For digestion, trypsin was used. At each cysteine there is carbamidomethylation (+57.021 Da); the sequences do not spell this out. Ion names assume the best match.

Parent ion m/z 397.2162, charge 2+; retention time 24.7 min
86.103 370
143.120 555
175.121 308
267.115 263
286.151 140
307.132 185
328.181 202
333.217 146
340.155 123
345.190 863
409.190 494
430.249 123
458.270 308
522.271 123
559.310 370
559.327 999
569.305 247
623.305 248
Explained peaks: y1 at 175.121, y3 at 409.190, y4 at 522.271, y3-CH4SO at 345.190, y4-CH4SO at 458.270, a2 at 143.120
Top candidate: GITLSM(ox)R
Confidence: strong, 95%
Chemical formula: C32H60N10O11S
Error: +1.9 ppm
Matched intensity: 44%
Bonds covered: 3 of 6
From protein: Aspartyl/glutamyl-tRNA(Asn/Gln) amidotransferase subunit B (gatB, O25372)
Species: Helicobacter pylori
Order not shown by the fragments: G1-T3, S5-M6